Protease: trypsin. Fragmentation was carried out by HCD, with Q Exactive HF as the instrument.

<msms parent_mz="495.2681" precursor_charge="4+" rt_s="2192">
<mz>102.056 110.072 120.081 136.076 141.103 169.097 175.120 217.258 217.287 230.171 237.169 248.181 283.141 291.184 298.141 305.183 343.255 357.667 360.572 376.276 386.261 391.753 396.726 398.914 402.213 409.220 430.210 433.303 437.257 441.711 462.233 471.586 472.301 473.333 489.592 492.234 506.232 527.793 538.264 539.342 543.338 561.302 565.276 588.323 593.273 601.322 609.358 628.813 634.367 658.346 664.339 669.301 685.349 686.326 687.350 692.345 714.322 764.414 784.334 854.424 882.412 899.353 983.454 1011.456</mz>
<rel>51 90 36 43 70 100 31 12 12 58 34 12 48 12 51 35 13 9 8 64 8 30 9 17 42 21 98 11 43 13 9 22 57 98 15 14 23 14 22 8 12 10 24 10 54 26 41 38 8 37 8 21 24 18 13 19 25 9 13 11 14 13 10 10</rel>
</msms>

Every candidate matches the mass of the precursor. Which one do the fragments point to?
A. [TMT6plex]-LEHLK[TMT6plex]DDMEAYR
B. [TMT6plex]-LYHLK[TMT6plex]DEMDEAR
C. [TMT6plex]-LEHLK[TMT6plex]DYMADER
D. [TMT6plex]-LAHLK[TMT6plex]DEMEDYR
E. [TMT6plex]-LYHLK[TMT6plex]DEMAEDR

Answer A: [TMT6plex]-LEHLK[TMT6plex]DDMEAYR. Matched b and y fragment ions: 15 for A, 2 for B, 11 for C, 2 for D and 2 for E.

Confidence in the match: 99%
Ion assignments:
175.120	y1
409.220	y3
538.264	y4
669.301	y5
784.334	y6
899.353	y7
628.813	y8^2
685.349	y9^2
343.255	b1
472.301	b2
609.358	b3
305.183	b3^2
360.572	b5^3
398.914	b6^3
437.257	b7^3
588.323	internal K[TMT6plex]DD
102.056	immonium E
110.072	immonium H
136.076	immonium Y
230.171	whole tag